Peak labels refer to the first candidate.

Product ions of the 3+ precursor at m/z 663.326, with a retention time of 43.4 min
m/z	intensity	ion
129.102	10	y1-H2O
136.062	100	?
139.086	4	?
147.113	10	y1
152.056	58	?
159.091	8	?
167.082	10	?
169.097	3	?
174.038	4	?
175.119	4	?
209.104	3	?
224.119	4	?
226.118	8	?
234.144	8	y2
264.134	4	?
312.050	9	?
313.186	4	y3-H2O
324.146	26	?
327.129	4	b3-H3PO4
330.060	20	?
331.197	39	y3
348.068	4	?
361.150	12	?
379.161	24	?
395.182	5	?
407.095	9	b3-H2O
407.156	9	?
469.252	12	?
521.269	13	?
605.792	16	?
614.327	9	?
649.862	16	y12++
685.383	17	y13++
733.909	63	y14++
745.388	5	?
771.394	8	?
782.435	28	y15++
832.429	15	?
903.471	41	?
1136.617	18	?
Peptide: QES(+79.97)PPAAAVRPFTPQPSK (highly likely)
Formula: C85H135N24O29P
Cleavages seen: 7 of 17
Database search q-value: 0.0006
From protein: Apoptosis-stimulating of p53 protein 2 (TP53BP2, Q13625)
Measured neutral mass: 1986.956 Da
Order not fixed by the main ion series: Q1-S3, A7-Q15

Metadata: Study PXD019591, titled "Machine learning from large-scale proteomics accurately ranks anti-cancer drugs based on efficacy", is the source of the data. Sample source (organism): Homo sapiens. Urea lysis, trypsin digestion, Oasis HLB desalting, TiO2 phosphopeptide enrichment; LC-MS/MS on Dionex UltiMate 3000 with Q Exactive Plus, 60 min gradient, data-dependent HCD acquisition. Sample details: material: cancer cell line. Protease for the digest: trypsin. MS/MS acquired on Q Exactive Plus.